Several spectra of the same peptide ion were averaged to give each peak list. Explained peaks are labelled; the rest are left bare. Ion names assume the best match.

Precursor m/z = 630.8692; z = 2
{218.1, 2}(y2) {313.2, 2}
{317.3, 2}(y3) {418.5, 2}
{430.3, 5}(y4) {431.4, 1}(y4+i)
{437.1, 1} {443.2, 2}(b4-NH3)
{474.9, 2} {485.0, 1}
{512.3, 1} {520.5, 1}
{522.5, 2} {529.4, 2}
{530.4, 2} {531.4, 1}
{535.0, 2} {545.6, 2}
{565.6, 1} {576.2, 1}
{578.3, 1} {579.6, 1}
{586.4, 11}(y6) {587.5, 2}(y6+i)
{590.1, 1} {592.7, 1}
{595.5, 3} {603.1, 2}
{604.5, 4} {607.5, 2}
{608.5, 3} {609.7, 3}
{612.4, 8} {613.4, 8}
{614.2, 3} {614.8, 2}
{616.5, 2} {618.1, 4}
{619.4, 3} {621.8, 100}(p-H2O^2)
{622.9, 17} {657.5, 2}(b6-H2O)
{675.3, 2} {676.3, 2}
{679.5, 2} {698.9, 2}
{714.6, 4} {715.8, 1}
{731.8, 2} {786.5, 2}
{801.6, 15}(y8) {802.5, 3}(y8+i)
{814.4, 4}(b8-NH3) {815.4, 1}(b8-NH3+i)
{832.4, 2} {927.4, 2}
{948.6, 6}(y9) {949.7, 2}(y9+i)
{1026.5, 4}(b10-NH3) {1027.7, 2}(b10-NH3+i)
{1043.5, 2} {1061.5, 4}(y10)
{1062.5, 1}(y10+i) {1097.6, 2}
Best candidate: QALFSQGVLVAK - 99%
PTMs: none | Elemental formula: C58H97N15O16 | Calculated monoisotopic mass: 1259.7238 Da | Backbone bonds with an ion: 7 of 11 | Protein match: Small ribosomal subunit protein eS10A (rps1001, O14112) | Protein positions: 13-24 | Organism: Schizosaccharomyces pombe | Order taken from the database: Q1-A2, S5-Q6, G7-V8, A11-K12

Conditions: Sample: Schizosaccharomyces pombe. Note that fragmentation was by CID. Fragment tolerance: 0.5 m/z.